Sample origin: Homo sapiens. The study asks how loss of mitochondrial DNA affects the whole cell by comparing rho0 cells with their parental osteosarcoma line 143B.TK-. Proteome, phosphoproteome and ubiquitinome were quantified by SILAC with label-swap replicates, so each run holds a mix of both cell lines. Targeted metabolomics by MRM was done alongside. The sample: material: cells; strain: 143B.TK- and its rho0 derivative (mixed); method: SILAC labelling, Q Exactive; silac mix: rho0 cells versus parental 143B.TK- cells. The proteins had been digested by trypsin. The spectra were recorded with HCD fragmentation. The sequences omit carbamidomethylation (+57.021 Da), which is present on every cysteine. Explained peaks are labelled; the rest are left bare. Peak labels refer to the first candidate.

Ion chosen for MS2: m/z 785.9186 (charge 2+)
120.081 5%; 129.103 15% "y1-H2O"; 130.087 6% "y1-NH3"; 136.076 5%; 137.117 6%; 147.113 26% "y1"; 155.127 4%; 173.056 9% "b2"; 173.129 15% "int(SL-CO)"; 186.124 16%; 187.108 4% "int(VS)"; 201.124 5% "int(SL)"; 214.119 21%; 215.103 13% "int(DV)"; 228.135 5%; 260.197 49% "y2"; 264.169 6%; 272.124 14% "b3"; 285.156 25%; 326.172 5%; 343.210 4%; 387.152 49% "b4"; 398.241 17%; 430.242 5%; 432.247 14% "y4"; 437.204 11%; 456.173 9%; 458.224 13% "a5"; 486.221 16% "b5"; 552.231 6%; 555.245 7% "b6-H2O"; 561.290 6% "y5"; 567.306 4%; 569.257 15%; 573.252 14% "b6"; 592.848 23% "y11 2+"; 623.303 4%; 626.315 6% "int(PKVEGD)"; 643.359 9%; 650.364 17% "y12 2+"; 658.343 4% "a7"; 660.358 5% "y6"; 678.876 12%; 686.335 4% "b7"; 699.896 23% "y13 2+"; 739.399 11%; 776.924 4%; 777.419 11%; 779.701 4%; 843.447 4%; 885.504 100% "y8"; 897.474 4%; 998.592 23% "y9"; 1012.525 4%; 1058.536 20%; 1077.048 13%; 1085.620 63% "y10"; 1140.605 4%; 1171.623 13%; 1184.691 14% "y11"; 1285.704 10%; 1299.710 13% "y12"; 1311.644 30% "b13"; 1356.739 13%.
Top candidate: GDVDVSLPKVEGDLK
Probability correct: 0.99
Could also be: -
Error: -1.5 ppm; Organism: Homo sapiens; Order taken from the database: G1-D2, P8-K9, G12-D13